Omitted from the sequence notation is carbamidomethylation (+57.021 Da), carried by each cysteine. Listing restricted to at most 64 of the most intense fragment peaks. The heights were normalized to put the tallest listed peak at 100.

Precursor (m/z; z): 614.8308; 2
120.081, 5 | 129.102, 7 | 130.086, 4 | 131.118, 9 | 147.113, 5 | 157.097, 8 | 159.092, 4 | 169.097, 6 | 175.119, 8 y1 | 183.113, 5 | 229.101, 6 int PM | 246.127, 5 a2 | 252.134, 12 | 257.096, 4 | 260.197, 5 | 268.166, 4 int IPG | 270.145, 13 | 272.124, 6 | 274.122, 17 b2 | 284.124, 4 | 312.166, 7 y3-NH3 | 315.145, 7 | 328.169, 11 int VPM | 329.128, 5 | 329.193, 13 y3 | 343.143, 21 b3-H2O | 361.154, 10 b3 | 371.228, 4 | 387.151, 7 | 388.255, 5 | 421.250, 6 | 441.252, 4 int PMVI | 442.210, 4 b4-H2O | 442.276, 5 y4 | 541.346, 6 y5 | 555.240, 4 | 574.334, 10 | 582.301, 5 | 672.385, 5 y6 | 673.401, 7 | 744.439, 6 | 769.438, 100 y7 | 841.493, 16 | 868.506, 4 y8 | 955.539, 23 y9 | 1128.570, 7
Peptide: LCSVPMVIPGR (99%)
PTMs: only the fixed ones; Monoisotopic mass: 1227.6468 Da; Precursor error: +0.2 ppm; Explained intensity: 58%; Backbone bonds with an ion: 8 of 10; Protein: Fibrillin-1 (FBN1, P35555); Protein positions: 388-398

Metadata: Sample origin: Homo sapiens. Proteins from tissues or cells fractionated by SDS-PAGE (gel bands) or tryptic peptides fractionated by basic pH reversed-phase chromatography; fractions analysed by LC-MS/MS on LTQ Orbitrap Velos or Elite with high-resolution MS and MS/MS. Conditions of this sample: clinical group: histologically normal; time: adult; material: testis; extract: SDS-PAGE gel protein fractionation; method: gel fractionation, LTQ Orbitrap Elite; fraction: 01. Proteins were cut into peptides with trypsin. MS/MS fragmentation: HCD.